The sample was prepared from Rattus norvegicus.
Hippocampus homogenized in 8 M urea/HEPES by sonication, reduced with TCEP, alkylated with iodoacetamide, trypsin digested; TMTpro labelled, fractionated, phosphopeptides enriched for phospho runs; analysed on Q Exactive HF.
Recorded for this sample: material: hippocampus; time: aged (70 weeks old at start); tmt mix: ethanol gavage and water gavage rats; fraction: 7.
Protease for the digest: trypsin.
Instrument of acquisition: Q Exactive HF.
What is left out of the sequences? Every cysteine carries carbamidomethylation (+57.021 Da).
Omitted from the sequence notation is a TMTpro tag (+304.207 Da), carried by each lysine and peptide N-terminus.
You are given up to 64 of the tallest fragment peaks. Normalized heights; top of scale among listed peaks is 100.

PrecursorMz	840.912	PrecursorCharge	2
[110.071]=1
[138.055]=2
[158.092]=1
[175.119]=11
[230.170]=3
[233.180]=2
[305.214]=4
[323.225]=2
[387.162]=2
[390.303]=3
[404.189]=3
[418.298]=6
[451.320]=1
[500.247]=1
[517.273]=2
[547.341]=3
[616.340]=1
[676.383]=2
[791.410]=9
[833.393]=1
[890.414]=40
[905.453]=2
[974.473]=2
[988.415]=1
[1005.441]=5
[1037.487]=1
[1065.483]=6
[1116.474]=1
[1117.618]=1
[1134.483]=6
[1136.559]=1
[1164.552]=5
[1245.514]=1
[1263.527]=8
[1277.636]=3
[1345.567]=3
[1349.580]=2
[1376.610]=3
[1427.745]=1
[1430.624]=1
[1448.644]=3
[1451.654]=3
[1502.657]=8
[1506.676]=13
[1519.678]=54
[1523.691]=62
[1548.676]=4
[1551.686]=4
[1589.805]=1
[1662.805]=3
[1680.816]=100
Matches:
1) LEEDGGCVIGGDR (near certain)
Modified residues: only the fixed ones
Chemical formula: C62[13C]7H114N18[15N]2O26S
Matched intensity: 56%
Cleavages seen: 10 of 12
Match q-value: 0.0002
Taxon: Rattus norvegicus
Interpreted peaks:
* 158.09 = y1-NH3
* 175.12 = y1
* 305.21 = cleaved tag
* 387.16 = y4-NH3
* 390.30 = a1
* 404.19 = y4
* 418.30 = b1
* 500.25 = y5-NH3
* 517.27 = y5
* 547.34 = b2
* 616.34 = y6
* 676.38 = b3
* 791.41 = b4
* 833.39 = y8
* 890.41 = y9
* 905.45 = b6
* 988.42 = y10-NH3
* 1005.44 = y10
* 1037.49 = a7
* 1065.48 = b7
* 1116.47 = y11-H2O
* 1134.48 = y11
* 1136.56 = a8
* 1164.55 = b8
* 1245.51 = y12-H2O
* 1263.53 = y12
* 1277.64 = b9
* 1680.82 = p